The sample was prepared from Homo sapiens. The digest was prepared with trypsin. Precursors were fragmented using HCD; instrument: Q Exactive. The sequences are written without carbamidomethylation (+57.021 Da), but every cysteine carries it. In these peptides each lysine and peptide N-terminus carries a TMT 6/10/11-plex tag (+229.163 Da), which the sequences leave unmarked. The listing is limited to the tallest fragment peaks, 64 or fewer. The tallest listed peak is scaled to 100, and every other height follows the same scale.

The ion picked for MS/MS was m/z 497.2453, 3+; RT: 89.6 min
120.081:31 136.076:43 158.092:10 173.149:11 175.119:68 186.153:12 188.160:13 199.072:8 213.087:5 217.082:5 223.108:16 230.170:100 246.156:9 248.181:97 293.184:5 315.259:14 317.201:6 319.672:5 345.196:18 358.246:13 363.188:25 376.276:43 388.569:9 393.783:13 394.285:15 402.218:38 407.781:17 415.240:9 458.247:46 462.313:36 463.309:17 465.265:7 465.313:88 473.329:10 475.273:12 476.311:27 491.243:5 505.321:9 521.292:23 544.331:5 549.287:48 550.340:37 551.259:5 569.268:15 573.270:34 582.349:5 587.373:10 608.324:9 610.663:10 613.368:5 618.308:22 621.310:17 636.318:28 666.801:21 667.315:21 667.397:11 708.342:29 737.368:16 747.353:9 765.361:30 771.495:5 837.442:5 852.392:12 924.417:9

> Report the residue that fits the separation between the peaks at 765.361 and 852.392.
For a gap of 87.031, the match is serine (S), with residue mass 87.032.

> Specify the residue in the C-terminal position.
Residue: arginine (R).

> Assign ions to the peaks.
175.119 (y1) | 475.273 (y4) | 319.672 (y5 2+) | 363.188 (y6 2+) | 573.270 (y10 2+) | 345.196 (b1) | 402.218 (b2) | 549.287 (b3) | 636.318 (b4) | 765.361 (b5) | 852.392 (b6) | 158.092 (y1-NH3) | 458.247 (y4-NH3) | 621.310 (y5-NH3) | 708.342 (y6-NH3) | 924.417 (y8-NH3) | 618.308 (b4-H2O) | 747.353 (b5-H2O) | 317.201 (a1) | 521.292 (a3) | 608.324 (a4) | 737.368 (a5) | 491.243 (parent-H2O 3+) | 199.072 (int SE-H2O) | 217.082 (int SE) | 120.081 (immonium F) | 136.076 (immonium Y) | 230.170 (cleaved tag)

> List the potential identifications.
DGFSESYGSRR
Confidence: 99%

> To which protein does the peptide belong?
Collagen alpha-5(VI) chain (COL6A5, A8TX70), residues 324 to 334.

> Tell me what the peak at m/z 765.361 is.
The signal at m/z 765.361 is annotated b5: the first 5 residues (DGFSE), charge 1+.

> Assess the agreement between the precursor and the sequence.
The deviation from the calculated m/z of 497.2459 is -1.3 ppm.